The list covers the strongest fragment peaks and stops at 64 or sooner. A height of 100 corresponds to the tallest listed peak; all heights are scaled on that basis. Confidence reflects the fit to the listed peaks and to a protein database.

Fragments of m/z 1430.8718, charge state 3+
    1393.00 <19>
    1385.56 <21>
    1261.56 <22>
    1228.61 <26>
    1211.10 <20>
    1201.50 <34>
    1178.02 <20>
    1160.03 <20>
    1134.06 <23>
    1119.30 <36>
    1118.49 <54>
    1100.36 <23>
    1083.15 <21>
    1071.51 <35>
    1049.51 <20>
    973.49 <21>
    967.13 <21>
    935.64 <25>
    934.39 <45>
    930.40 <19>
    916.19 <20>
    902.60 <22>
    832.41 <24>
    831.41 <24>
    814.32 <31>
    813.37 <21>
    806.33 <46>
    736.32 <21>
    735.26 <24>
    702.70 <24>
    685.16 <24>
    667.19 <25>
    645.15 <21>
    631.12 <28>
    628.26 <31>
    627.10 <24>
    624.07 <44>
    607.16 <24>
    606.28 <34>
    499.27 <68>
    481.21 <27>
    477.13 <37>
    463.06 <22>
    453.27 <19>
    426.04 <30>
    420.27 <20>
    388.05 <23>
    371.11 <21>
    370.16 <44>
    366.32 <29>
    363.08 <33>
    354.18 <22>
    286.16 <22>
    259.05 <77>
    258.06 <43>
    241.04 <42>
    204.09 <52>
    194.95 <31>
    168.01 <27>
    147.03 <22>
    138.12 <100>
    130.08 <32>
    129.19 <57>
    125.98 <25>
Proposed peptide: [Dehydrated]-EEEEEGEKEEEEEGQEEEEEEDEGVKS[Phospho]DQAEEGGSEK
Certainty: 99%
Molecular formula: C165H249N42O90P
Theoretical neutral mass: 4289.5936 Da
Precursor error: -0.0 ppm
Explained intensity: 41%
Bond coverage: 16 of 36
Source protein: Neurofilament medium polypeptide (Nefm, P08553)
Observed mass: 4289.594 Da
Order taken from the database: E1-E2, K8-E9, E10-S27, S35-E36
Fragment annotation:
- 129.19: y1-H2O+
- 147.03: y1+
- 241.04: b2+
- 363.08: y3+
- 370.16: b3+
- 420.27: y4+
- 477.13: y5+
- 481.21: b4-H2O+
- 499.27: b4+
- 606.28: y6+
- 628.26: b5+
- 667.19: b6-H2O+
- 685.16: b6+
- 735.26: y7+
- 806.33: y8+
- 814.32: b7+
- 934.39: y9+
- 1049.51: y10+
- 1071.51: b9+
- 1118.49: y11-H3PO4+
- 1119.30: y11-H3PO4+ iso1
- 1160.03: y30+++
- 1211.10: y22-H3PO4++

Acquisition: The biological material was derived from Mus musculus. Instrument: Orbitrap Fusion Lumos. Fragment tolerance: 0.5 m/z.